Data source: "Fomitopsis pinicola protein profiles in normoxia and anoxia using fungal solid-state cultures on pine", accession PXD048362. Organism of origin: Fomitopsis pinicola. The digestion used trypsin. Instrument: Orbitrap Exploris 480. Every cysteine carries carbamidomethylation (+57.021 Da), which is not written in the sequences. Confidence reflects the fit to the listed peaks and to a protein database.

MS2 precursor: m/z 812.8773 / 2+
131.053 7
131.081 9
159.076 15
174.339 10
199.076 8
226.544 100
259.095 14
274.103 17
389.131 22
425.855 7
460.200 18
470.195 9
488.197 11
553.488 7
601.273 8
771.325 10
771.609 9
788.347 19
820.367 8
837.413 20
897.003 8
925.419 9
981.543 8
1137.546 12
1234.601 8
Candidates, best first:
* TGDDVIVHPSVNNEE | confident
Precursor mass error: +1.5 ppm | Matched intensity: 54% | Cleavages seen: 8 of 14 | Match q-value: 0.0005 | Measured neutral mass: 1623.740 Da | Stretches of unproven order: T1-G2, P9-N12, N13-E15
Peak assignments:
131.081 a2+
159.076 b2+
259.095 y2-H2O+
274.103 b3+
389.131 b4+
460.200 a5+
470.195 b5-H2O+
488.197 b5+
601.273 b6+
771.325 y7-NH3+
788.347 y7+
837.413 b8+
925.419 y8+
1137.546 y10+
1234.601 b12+